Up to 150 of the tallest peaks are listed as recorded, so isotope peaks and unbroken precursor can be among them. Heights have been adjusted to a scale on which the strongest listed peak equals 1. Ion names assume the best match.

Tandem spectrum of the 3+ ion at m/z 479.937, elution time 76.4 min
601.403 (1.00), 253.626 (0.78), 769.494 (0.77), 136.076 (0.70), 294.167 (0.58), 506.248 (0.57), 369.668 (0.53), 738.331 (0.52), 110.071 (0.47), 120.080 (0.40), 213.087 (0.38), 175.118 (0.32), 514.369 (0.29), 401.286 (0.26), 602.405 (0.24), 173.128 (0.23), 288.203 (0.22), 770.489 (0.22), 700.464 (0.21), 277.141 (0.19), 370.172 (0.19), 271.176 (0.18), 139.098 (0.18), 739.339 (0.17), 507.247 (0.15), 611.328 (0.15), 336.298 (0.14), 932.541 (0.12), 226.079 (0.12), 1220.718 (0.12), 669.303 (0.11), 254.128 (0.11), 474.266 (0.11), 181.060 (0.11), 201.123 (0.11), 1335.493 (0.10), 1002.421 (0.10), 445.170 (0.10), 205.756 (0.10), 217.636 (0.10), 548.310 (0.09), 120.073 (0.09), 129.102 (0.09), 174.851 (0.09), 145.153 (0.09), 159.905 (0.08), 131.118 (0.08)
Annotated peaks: 175.118 = y1 +R, 288.203 = y2 +L, 401.286 = y3 +L, 514.369 = y4 +L, 601.403 = y5 +S, 700.464 = y6 +V, 769.494 = y7 +S(-h2o), 932.541 = y8 +Y, 294.167 = b2 +RH, 506.248 = b4 +PD, 253.626 = b4^2+, 669.303 = b5 +Y, 738.331 = b6 +S(-h2o), 369.668 = b6^2+, 271.176 = y2-NH3, 277.141 = b2-NH3, 474.266 = precursor-NH3^3+, 173.128 = internal SL-CO, 201.123 = internal SL, 213.087 = internal PD, 445.170 = internal PDYS(-h2o), 110.071 = imm H, 136.076 = imm Y, 254.128 = b4^2+ iso1, 370.172 = b6^2+ iso1, 507.247 = b4 iso1, 602.405 = y5 iso1, 739.339 = b6 iso1
Proposed sequence: RHPDYS(-h2o)VSLLLR
Conf.: strong
Other contenders: none
Elemental formula: C65H104N20O17; Explained intensity: 80%; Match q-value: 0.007; Protein match: Albumin (Alb, P07724); Protein positions: 361-372; Neutral mass: 1436.789 Da; Order not shown by the fragments: R1-H2, P3-D4

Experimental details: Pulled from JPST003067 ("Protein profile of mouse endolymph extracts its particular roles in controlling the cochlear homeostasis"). The sample was obtained from Mus musculus. Inner ear fluid proteins separated by in-gel digestion, then LC-MS/MS on a Q Exactive. Experimental condition: strain: C57BL/6J. The peptides come from proteins digested with trypsin. Instrument | Q Exactive.